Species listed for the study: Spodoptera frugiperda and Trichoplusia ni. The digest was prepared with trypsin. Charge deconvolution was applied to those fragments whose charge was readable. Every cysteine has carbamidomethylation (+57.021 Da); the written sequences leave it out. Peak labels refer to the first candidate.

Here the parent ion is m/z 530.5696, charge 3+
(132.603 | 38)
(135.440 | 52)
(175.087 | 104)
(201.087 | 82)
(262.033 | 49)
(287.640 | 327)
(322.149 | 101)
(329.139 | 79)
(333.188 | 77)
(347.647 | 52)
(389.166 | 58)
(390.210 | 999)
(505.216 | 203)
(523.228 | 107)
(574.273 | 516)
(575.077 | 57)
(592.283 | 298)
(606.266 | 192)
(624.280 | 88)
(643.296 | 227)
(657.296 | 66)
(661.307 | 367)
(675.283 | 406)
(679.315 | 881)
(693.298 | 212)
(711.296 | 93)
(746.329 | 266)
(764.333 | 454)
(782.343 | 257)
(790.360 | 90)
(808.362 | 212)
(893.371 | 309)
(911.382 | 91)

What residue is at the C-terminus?
Arginine (R)

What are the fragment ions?
- y(3) +TGR, 333.188
- y(4) +G, 390.210
- y(5) +W[Oxidation], 592.283
- y(6) +S, 679.315
- y(7) +E, 808.362
- b(2) +EA, 201.087
- b(5) +GHQ, 523.228
- b(6) +T, 624.280
- b(7) +S, 711.296
- b(8) +A, 782.343
- b(9) +E, 911.382
- y(5)-H2O, 574.273
- y(5)-H2O²⁺, 287.640
- y(6)-H2O, 661.307
- b(5)-H2O, 505.216
- b(6)-H2O, 606.266
- b(7)-H2O, 693.298
- b(7)-NH3²⁺, 347.647
- b(8)-H2O, 764.333
- b(9)-H2O, 893.371
- internal TSAE, 389.166

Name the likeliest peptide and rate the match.
1. EAGHQTSAESW[Oxidation]GTGR	90%